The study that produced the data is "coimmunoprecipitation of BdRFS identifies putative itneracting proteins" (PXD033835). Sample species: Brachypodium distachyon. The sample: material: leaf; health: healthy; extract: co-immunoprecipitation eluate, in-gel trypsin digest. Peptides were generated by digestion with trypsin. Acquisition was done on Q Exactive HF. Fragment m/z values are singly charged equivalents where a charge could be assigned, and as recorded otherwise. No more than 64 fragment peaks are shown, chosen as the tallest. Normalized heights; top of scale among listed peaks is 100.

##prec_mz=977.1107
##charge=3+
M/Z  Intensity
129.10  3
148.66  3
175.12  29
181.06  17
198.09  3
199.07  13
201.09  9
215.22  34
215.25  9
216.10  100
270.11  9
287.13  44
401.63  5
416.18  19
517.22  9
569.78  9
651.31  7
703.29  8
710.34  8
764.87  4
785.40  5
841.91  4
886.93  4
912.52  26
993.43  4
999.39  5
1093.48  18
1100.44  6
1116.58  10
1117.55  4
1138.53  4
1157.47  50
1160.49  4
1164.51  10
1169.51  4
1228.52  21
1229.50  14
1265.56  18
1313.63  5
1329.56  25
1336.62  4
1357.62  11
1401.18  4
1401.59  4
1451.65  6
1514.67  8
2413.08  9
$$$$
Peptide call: unknown